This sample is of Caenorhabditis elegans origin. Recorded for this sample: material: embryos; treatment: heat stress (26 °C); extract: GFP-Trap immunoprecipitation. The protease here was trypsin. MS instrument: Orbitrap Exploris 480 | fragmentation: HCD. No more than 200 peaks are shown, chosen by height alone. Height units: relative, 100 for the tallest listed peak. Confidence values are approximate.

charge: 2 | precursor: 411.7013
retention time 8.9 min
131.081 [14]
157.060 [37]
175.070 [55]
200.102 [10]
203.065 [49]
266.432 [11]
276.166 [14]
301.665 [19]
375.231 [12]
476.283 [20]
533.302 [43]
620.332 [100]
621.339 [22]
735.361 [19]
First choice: SDSGTVTR
ID confidence: firm
Modifications: none; Molecular formula: C31H55N11O15; Error: +0.2 ppm; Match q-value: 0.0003; Precursor neutral mass: 821.388 Da; Order not fixed by the main ion series: T7-R8
Fragment matches: 276.17 y2; 375.23 y3; 476.28 y4; 533.30 y5; 620.33 y6; 735.36 y7; 203.07 b2; 301.67 y6-H2O^2; 175.07 a2; 621.34 y6 iso1